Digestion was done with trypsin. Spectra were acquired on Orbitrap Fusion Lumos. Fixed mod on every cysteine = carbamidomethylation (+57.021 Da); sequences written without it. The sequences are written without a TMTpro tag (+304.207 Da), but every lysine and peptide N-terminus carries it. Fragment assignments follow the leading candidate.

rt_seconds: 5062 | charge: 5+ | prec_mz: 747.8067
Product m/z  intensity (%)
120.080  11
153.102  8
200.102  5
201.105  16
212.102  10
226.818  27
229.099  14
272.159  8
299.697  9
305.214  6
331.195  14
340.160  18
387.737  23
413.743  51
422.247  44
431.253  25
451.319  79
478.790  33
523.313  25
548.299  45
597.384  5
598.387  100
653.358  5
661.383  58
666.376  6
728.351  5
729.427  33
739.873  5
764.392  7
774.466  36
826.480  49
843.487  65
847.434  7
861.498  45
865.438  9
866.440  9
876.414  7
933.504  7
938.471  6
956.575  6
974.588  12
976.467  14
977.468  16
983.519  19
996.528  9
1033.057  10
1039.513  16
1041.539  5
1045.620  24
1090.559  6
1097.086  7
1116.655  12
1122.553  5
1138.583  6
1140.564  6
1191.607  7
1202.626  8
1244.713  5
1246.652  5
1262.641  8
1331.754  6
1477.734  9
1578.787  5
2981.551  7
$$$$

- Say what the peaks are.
  120.080 → imm. F
200.102 → internal AQ
201.105 → internal PM-CO
212.102 → internal PN
229.099 → internal PM
272.159 → internal SLA
299.697 → y(2) 2+
305.214 → whole tag
340.160 → internal PNQ
413.743 → y(4) 2+
451.319 → y(1)
548.299 → b(2)
598.387 → y(2)
661.383 → b(3)
729.427 → y(3)
774.466 → b(4)
826.480 → y(4)
843.487 → b(5)-H2O
861.498 → b(5)
956.575 → b(6)-H2O
974.588 → b(6)
983.519 → y(15) 2+
1033.057 → y(16) 2+
1045.620 → b(7)
1097.086 → y(17) 2+
1116.655 → b(8)
1202.626 → y(19) 2+
1244.713 → b(9)
1331.754 → b(10)

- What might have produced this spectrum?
  1) NELLSLAAQSPNQVTGVRPNGLEDTPMFK, probability 99%